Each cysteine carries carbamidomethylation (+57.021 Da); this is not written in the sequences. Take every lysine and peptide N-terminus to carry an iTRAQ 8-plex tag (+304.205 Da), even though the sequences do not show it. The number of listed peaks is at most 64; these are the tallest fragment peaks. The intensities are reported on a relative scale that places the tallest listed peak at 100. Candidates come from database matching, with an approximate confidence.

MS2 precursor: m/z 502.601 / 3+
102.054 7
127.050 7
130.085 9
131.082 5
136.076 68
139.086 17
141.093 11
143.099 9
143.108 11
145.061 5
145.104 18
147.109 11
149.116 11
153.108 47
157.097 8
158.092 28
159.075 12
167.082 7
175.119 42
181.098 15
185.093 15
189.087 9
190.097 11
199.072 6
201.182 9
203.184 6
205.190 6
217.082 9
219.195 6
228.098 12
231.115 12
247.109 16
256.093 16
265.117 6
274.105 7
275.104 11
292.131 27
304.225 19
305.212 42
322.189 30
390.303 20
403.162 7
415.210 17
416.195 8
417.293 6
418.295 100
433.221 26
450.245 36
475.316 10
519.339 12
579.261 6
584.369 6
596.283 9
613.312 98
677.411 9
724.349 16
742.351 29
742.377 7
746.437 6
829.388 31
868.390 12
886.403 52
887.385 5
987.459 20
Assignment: LTTGSEYQFR 99%
Molecular formula: C60[13C]7H104N17[15N]O21
Monoisotopic mass: 1504.7829 Da
Bond coverage: 9 of 9
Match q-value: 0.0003
Measured neutral mass: 1504.781 Da
Ions assigned: immonium E 102.054 | int GS-18 127.050 | int TG-28 131.082 | immonium Y 136.076 | int GS 145.061 | y_1-17 158.092 | int TG 159.075 | y_1 175.119 | int SE-28 189.087 | int SE-18 199.072 | int SE 217.082 | int GSE-18 256.093 | int GSE 274.105 | int YQ 292.131 | intact tag 305.212 | y_2 322.189 | a_1 390.303 | b_1 418.295 | y_3-17 433.221 | y_3 450.245 | b_2 519.339 | y_4-17 596.283 | y_4 613.312 | b_4 677.411 | y_5-18 724.349 | y_5 742.351 | b_5-18 746.437 | y_6 829.388 | y_7-18 868.390 | y_7 886.403 | y_8 987.459

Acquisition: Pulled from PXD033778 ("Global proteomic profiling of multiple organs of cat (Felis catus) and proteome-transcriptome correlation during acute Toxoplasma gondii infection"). The sample derives from Felis catus. The digest was prepared with trypsin. The experiment used TripleTOF 5600 as its mass spectrometer.